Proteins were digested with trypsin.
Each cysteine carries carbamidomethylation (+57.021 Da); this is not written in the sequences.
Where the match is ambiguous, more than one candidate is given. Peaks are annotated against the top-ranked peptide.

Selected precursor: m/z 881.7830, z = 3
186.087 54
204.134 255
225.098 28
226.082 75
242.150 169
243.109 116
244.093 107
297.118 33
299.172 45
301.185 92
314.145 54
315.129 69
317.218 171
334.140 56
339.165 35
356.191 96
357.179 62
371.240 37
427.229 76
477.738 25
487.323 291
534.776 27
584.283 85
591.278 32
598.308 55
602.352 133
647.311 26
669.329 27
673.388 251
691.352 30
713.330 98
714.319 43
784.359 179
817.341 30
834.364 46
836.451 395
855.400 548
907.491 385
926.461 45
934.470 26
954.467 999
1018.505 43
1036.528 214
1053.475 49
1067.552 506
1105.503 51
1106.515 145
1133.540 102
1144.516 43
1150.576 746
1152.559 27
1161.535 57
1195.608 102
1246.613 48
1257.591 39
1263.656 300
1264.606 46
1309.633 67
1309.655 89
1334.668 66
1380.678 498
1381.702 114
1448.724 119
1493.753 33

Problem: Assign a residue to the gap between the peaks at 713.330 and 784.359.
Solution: A residue mass of 71.037, that of alanine (A), matches the observed gap of 71.029.

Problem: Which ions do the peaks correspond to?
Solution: y2 at 204.134 | y3 at 317.218 | y5 at 487.323 | y6 at 602.352 | y7 at 673.388 | y8 at 836.451 | y9 at 907.491 | y10 at 1036.528 | y11 at 1150.576 | y12 at 1263.656 | b3 at 334.140 | b5 at 584.283 | b6 at 713.330 | b7 at 784.359 | b8 at 855.400 | b9 at 954.467 | b9²⁺ at 477.738 | b10 at 1067.552 | b11 at 1195.608 | b11²⁺ at 598.308 | b12 at 1309.655 | b13 at 1380.678 | y11-NH3 at 1133.540 | internal-NA at 186.087 | internal-NE-H2O at 226.082 | internal-LQ at 242.150 | internal-QN at 243.109 | internal-NE at 244.093 | internal-NEA-H2O at 297.118 | internal-NAI at 299.172 | internal-QNA at 314.145 | internal-NEA at 315.129 | internal-INE-H2O at 339.165 | internal-LQN at 356.191 | internal-INE at 357.179 | internal-LQNA at 427.229

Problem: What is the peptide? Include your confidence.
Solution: GEFIHEAAVLQNAINEAYADGLIGK
Probability: 0.99

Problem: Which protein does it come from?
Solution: NADH dehydrogenase [ubiquinone] flavoprotein 1, mitochondrial (SMACR_07117, A0A8S8ZWM4), residues 172 to 196.